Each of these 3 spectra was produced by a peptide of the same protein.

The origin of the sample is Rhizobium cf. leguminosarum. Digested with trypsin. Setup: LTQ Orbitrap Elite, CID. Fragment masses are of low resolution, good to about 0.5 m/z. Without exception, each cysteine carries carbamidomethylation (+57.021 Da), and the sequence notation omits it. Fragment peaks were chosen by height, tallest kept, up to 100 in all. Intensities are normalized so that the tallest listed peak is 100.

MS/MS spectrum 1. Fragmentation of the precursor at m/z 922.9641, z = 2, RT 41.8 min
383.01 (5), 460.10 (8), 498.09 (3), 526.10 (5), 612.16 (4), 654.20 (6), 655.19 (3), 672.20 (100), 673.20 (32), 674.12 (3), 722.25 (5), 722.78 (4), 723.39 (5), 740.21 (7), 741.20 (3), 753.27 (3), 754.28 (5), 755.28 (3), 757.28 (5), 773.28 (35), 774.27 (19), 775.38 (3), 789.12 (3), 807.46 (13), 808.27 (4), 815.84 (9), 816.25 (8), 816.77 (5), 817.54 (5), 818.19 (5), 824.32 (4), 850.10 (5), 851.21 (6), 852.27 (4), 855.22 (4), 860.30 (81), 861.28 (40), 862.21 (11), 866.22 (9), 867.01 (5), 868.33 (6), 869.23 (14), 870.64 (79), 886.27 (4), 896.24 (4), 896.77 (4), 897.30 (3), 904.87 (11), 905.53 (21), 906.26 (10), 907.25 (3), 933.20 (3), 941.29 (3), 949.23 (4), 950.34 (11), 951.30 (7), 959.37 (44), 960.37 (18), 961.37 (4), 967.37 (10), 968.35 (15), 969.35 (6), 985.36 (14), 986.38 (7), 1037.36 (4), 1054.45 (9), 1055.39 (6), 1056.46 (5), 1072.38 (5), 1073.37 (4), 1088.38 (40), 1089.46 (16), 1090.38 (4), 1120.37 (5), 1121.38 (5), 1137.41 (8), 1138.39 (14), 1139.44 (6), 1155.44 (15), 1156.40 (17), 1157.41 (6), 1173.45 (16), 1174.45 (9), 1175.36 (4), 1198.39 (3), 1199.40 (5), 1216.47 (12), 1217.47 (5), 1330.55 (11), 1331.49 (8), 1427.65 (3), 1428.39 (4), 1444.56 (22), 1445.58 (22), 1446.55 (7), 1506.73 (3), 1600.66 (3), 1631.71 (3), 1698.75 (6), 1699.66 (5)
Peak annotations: 460.10 [y4]; 672.20 [y6 +PD]; 773.28 [y7 +T]; 860.30 [y8 +S]; 959.37 [y9 +V]; 1088.38 [y10 +E]; 1216.47 [y11 +Q]; 1330.55 [y12 +N]; 1444.56 [y13 +N]; 722.78 [y13++]; 815.84 [y15++ +SV]; 866.22 [y16++ +T]; 757.28 [b7]; 886.27 [b8 +E]; 985.36 [b9 +V]; 1072.38 [b10 +S]; 1173.45 [b11 +T]; 1698.75 [b16]; 654.20 [y6-H2O]; 941.29 [y9-H2O]; 1198.39 [y11-H2O]; 1199.40 [y11-NH3]; 383.01 [b4-H2O]; 498.09 [b5-NH3]; 612.16 [b6-NH3]; 740.21 [b7-NH3]; 868.33 [b8-H2O]; 869.23 [b8-NH3]; 967.37 [b9-H2O]; 968.35 [b9-NH3]; 1054.45 [b10-H2O]; 1155.44 [b11-H2O]; 1156.40 [b11-NH3]; 673.20 [y6 13C]; 741.20 [b7-NH3 13C]; 774.27 [y7 13C]; 861.28 [y8 13C]; 960.37 [y9 13C]; 969.35 [b9-NH3 13C]; 986.38 [b9 13C]; 1073.37 [b10 13C]; 1089.46 [y10 13C]; 1157.41 [b11-NH3 13C]; 1174.45 [b11 13C]; 1217.47 [y11 13C]; 1331.49 [y12 13C]; 1445.58 [y13 13C]; 1699.66 [b16 13C]
Best match: ITSVNNQEVSTPDDVVK
Posterior probability: 0.99

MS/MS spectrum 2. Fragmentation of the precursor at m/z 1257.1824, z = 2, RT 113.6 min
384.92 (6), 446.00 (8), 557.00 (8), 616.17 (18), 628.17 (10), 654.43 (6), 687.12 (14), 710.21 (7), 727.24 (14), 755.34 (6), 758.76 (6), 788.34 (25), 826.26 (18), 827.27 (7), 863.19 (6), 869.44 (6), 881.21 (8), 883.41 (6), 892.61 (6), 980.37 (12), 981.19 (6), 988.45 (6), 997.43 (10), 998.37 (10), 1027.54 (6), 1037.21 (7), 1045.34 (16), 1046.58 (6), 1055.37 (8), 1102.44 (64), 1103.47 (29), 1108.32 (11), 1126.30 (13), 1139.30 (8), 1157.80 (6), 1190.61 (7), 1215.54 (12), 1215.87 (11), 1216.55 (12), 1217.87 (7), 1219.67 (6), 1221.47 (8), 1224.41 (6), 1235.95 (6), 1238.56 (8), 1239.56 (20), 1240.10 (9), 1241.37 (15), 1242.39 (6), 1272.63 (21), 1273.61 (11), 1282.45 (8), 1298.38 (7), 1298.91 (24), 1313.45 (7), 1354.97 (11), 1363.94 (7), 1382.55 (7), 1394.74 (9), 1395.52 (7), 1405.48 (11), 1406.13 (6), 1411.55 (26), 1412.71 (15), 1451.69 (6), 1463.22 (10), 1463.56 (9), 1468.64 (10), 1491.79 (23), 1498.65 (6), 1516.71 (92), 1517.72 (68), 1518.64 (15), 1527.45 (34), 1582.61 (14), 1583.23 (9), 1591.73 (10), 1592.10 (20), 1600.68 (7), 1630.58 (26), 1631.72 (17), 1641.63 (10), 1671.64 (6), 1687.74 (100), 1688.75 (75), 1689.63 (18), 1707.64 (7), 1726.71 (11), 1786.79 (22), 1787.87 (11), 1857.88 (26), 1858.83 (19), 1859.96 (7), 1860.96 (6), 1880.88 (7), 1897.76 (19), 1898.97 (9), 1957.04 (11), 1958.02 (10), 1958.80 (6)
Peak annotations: 446.00 [y4]; 616.17 [y6 +GI]; 687.12 [y7 +A]; 788.34 [y8 +T]; 988.45 [y10 +TV]; 1045.34 [y11 +G]; 1102.44 [y12 +G]; 1215.54 [y13 +L]; 1272.63 [y14 +G]; 1516.71 [y16 +PF]; 758.76 [y16++]; 1630.58 [y17 +N]; 1687.74 [y18 +G]; 1786.79 [y19 +V]; 1857.88 [y20 +A]; 1957.04 [y21 +V]; 557.00 [b5]; 727.24 [b7 +VA]; 826.26 [b8 +V]; 883.41 [b9 +G]; 997.43 [b10 +N]; 1241.37 [b12 +PF]; 1298.38 [b13 +G]; 1411.55 [b14 +L]; 1468.64 [b15 +G]; 1897.76 [b20]; 869.44 [y9-H2O]; 1027.54 [y11-H2O]; 1498.65 [y16-H2O]; 980.37 [b10-NH3]; 1224.41 [b12-NH3]; 1451.69 [b15-NH3]; 1707.64 [b18-H2O]; 1880.88 [b20-NH3]; 628.17 [a6]; 827.27 [b8 13C]; 981.19 [b10-NH3 13C]; 1103.47 [y12 13C]; 1242.39 [b12 13C]; 1273.61 [y14 13C]; 1412.71 [b14 13C]; 1517.72 [y16 13C]; 1631.72 [y17 13C]; 1688.75 [y18 13C]; 1787.87 [y19 13C]; 1858.83 [y20 13C]; 1958.02 [y21 13C]
Best match: VGDWVVAVGNPFGLGGTVTAGIISAR
Posterior probability: 0.99

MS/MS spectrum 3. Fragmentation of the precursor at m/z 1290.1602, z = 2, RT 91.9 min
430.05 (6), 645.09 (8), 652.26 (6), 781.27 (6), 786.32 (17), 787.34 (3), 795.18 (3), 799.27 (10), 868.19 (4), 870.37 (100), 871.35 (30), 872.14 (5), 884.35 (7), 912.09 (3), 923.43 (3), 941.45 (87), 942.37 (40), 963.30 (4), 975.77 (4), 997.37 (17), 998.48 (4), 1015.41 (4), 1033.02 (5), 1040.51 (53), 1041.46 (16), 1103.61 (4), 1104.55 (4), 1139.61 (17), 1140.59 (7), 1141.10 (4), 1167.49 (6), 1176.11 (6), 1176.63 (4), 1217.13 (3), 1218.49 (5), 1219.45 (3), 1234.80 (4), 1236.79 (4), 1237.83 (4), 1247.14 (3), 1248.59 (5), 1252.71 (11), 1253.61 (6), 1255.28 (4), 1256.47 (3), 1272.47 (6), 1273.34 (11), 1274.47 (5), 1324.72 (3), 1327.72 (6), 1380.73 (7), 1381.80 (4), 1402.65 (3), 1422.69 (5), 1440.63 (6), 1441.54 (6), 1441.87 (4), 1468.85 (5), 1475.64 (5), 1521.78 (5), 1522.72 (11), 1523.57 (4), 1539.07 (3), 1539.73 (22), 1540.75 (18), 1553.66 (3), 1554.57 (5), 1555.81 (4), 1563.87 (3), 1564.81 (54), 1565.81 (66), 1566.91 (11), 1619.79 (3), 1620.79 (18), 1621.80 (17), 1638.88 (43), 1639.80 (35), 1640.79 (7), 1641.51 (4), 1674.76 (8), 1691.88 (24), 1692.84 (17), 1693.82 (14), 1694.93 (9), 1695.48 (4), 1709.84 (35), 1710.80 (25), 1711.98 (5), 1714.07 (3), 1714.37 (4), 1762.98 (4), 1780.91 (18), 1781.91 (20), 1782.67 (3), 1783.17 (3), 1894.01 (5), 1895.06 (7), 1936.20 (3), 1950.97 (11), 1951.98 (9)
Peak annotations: 870.37 [y9]; 941.45 [y10 +A]; 1040.51 [y11 +V]; 1139.61 [y12 +V]; 1252.71 [y13 +L]; 1380.73 [y15 +GA]; 1564.81 [y17 +PS]; 1693.82 [y18 +E]; 1780.91 [y19 +S]; 1894.01 [y20 +L]; 1950.97 [y21 +G]; 1176.11 [y25++]; 799.27 [b8]; 1015.41 [b10 +SE]; 1327.72 [b14]; 1440.63 [b15 +L]; 1539.73 [b16 +V]; 1638.88 [b17 +V]; 1709.84 [b18 +A]; 923.43 [y10-H2O]; 997.37 [b10-H2O]; 1422.69 [b15-H2O]; 1521.78 [b16-H2O]; 1522.72 [b16-NH3]; 1620.79 [b17-H2O]; 1691.88 [b18-H2O]; 871.35 [y9 13C]; 942.37 [y10 13C]; 1041.46 [y11 13C]; 1253.61 [y13 13C]; 1381.80 [y15 13C]; 1441.54 [b15 13C]; 1523.57 [b16-NH3 13C]; 1540.75 [b16 13C]; 1621.80 [b17-H2O 13C]; 1639.80 [b17 13C]; 1692.84 [b18-H2O 13C]; 1694.93 [y18 13C]; 1710.80 [b18 13C]; 1781.91 [y19 13C]; 1951.98 [y21 13C]
Best match: DIAESIGLSEPSGALVVAPQAGSPGEK
Posterior probability: 0.99

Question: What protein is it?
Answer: Probable periplasmic serine endoprotease DegP-like (HLI17_10005, A0A7Y2R3E3, Rhizobium laguerreae).

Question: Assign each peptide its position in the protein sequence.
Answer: VGDWVVAVGNPFGLGGTVTAGIISAR (215-240), DIAESIGLSEPSGALVVAPQAGSPGEK (329-355), ITSVNNQEVSTPDDVVK (476-492).

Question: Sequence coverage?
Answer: They cover 70 of 526 residues (13%).